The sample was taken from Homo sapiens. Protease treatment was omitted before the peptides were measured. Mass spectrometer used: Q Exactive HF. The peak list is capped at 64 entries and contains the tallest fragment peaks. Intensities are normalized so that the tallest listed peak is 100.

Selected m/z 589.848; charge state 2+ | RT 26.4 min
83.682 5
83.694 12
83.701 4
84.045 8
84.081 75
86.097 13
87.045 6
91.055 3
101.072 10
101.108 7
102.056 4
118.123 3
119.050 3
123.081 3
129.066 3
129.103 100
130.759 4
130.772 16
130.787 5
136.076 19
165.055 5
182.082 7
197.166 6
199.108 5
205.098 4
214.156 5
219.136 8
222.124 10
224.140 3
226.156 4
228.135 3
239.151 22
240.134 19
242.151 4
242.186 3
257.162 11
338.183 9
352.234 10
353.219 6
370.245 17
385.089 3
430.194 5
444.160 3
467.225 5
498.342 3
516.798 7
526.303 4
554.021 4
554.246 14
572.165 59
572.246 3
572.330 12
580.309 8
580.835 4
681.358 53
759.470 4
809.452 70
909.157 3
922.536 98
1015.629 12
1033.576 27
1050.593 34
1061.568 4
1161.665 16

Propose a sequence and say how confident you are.
1) KQIKTIERY (99%)

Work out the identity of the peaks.
182.08 y1 | 338.18 y2 | 467.23 y3 | 580.31 y4 | 681.36 y5 | 809.45 y6 | 922.54 y7 | 1050.59 y8 | 257.16 b2 | 370.25 b3 | 498.34 b4 | 1033.58 y8-NH3 | 516.80 y8-H2O^2+ | 239.15 b2-H2O | 240.13 b2-NH3 | 352.23 b3-H2O | 353.22 b3-NH3 | 101.11 a1 | 214.16 int(QI-CO) | 242.15 int(QI) | 242.19 int(IK) | 84.05 immonium E-H2O | 84.08 immonium K-NH3 | 86.10 immonium L/I | 101.07 immonium Q | 102.06 immonium E | 136.08 immonium Y

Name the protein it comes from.
Rho family-interacting cell polarization regulator 2 (RIPOR2, Q9Y4F9), residues 120 to 128.

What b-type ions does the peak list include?
b2, b3 and b4.

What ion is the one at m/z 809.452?
The ion y6 gives the peak at m/z 809.452; it corresponds to the last 6 residues (KTIERY), charge 1+.

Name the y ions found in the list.
y1, y2, y3, y4, y5, y6, y7 and y8.